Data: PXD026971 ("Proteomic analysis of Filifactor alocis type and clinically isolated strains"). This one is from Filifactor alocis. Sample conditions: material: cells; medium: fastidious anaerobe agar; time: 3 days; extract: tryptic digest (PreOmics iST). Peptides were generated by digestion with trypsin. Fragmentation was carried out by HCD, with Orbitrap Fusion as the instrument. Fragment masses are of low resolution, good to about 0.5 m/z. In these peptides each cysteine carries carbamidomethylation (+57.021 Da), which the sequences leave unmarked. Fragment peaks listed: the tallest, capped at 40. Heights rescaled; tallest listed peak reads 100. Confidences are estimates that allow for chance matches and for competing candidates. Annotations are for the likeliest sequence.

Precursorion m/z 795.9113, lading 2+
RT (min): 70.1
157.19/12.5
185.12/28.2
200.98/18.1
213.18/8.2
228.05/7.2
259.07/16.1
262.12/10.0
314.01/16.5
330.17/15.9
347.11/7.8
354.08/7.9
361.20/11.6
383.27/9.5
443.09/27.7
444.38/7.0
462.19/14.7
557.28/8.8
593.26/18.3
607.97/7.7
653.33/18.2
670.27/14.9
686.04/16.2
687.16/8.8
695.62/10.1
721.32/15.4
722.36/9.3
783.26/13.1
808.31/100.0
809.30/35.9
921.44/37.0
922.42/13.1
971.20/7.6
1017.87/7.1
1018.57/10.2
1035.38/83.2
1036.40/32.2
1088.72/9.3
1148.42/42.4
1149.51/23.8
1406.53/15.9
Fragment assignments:
mz,ion
262.12,y2 +SR
361.20,y3 +V
462.19,y4 +T
593.26,y5 +M
721.32,y6 +Q
808.31,y7 +S
921.44,y8 +I
1035.38,y9 +N
1148.42,y10 +L
1406.53,y12 +EE
185.12,b2 +IA
314.01,b3 +E
443.09,b4 +E
670.27,b6 +LN
783.26,b7 +I
444.38,y4-H2O
1018.57,y9-NH3
653.33,b6-NH3
157.19,a2
722.36,y6 iso1
809.30,y7 iso1
922.42,y8 iso1
1036.40,y9 iso1
1149.51,y10 iso1
Possible sequences:
  IAEELNISQMTVSR: confident
PTMs: none
Formula: C66H115N19O24S
Intensity explained: 79%
From protein: RNA polymerase sigma-70 factor, sigma-B/F/G subfamily (HMPREF0389_01178, D6GSU1)
Protein's organism: Filifactor alocis
Neutral mass: 1589.808 Da
Stretches of unproven order: I1-A2, S13-R14